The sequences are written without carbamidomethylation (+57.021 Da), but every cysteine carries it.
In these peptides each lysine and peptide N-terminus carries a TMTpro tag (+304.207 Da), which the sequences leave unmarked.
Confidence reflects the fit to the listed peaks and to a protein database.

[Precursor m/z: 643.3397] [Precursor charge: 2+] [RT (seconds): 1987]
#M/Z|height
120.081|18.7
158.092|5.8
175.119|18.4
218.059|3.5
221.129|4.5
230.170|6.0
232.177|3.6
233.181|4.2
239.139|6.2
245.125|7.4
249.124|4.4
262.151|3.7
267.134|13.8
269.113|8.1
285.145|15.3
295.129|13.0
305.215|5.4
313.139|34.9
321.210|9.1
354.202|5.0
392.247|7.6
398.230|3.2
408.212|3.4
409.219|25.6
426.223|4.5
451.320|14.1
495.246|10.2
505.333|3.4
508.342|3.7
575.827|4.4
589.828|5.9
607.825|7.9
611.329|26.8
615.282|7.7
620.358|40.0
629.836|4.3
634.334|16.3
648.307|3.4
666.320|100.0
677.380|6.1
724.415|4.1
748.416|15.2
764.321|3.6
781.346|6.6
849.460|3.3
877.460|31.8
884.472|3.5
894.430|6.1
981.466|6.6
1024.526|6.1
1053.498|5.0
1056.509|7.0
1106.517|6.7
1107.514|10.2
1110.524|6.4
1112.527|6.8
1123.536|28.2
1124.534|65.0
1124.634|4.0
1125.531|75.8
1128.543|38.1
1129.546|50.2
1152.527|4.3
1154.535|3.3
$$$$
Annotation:
| m/z | ion |
|---|---|
| 175.119 | y1 +R |
| 262.151 | y2 +S |
| 409.219 | y3 +F |
| 666.320 | y6 +GAE |
| 781.346 | y7 +D |
| 894.430 | y8 +L |
| 392.247 | b1 +S |
| 505.333 | b2 +L |
| 620.358 | b3 +D |
| 677.380 | b4 +G |
| 748.416 | b5 +A |
| 877.460 | b6 +E |
| 1024.526 | b7 +F |
| 158.092 | y1-NH3 |
| 245.125 | y2-NH3 |
| 648.307 | y6-H2O |
| 764.321 | y7-NH3 |
| 849.460 | a6 |
| 634.334 | precursor-H2O 2+ |
| 120.081 | imm F |
| 305.215 | tag ion |
Top hit: SLDGAEFSR, probability 0.99
Elemental formula: C49[13C]7H89N13[15N]2O19 | Monoisotopic mass: 1284.6635 Da | Explained intensity: 38% | Bonds covered: 8 of 8 | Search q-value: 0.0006 | From protein: Band 4.1-like protein 1 (Epb41l1, Q9Z2H5) | Neutral mass: 1284.665 Da | Order not fixed by the main ion series: none

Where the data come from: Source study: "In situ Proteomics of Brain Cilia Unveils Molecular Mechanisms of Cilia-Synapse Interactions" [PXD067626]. Species: Mus musculus. The sample: extract: streptavidin-enriched biotinylated proteins; fraction: fraction 5. Cleavage enzyme: trypsin. Peptide fragmentation: HCD.